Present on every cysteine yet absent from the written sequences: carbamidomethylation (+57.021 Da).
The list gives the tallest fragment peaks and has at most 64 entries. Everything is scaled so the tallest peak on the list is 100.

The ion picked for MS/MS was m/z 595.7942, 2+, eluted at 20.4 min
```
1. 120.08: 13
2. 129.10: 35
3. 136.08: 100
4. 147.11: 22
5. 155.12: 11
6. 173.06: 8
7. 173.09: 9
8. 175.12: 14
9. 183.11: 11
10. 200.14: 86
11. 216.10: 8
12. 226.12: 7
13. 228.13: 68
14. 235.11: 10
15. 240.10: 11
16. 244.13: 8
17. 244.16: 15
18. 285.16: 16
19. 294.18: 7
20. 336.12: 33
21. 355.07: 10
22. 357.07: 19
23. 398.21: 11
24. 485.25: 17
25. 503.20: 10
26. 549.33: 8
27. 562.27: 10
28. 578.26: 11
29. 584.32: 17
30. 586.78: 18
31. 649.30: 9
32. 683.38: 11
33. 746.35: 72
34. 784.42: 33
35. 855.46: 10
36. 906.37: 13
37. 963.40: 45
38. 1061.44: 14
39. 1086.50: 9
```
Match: GDYATVVSHNK
How sure: 0.99
Monoisotopic mass: 1189.5728 Da
Observed mass: 1189.574 Da
Termini: one end was not made by the enzyme
Residues the ladder does not order: G1-D2, H9-N10
Annotation: 129.10 = y1-H2O | 136.08 = Imm-Y | 147.11 = y1 | 173.06 = b2 | 244.13 = y2-NH3 | 336.12 = b3 | 398.21 = y3 | 485.25 = y4 | 584.32 = y5 | 586.78 = p-H2O 2+ | 683.38 = y6 | 784.42 = y7 | 855.46 = y8

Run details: Experimental condition: organism: Turritopsis sp; material: early stolon; treatment: mechanical injury. enzyme=trypsin. Data were collected with HCD fragmentation on LTQ Orbitrap.